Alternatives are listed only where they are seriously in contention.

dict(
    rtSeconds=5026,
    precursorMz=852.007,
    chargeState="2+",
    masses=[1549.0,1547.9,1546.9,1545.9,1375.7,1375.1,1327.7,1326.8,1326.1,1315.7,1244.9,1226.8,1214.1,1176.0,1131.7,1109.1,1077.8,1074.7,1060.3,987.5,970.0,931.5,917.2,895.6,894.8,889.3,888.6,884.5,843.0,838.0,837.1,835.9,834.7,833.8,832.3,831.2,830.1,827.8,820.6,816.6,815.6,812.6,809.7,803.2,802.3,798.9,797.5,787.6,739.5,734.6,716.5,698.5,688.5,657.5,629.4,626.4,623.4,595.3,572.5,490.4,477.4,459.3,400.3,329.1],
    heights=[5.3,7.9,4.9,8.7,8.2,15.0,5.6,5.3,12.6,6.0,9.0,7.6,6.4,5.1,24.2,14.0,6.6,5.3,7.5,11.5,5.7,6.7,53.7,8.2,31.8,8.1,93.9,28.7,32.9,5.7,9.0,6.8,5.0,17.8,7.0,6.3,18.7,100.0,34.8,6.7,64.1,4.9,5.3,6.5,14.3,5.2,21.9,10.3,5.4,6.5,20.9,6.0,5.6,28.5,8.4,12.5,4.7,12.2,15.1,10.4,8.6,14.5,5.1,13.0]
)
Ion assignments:
477.4  y2+ +TK[+229.1629]
734.6  y5+ +GSI
888.6  y7+ +PG
1074.7  y9+ +SV
1131.7  y10+ +G
1244.9  y11+ +L
459.3  b3+ +[+229.1629]-GTA
572.5  b4+ +L
629.4  b5+ +G
815.6  b7+ +SV
1327.7  b13+
698.5  b6-H2O+
797.5  b7-H2O+
688.5  a6+
716.5  b6+ or y5-H2O+
843.0  parent-H2O++
816.6  b7+ isotope
Possible identities:
  [+229.1629]-GTALGSVPGGSITK[+229.1629]	0.99
Modified residues: a TMT 6/10/11-plex tag on the N-terminus and a TMT 6/10/11-plex tag on K14 | Bond coverage: 7 of 13 | From protein: Nuclear receptor corepressor 2 (NCOR2, Q9Y618) | Residues: 1197-1210 | Organism: Homo sapiens | Measured neutral mass: 1701.999 Da

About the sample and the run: The sample was sourced from Homo sapiens. Protein cleavage by trypsin. The instrument in this experiment was Orbitrap Fusion Lumos; ions were fragmented by CID. Fragments were measured at unit resolution, so match them within 0.5 m/z.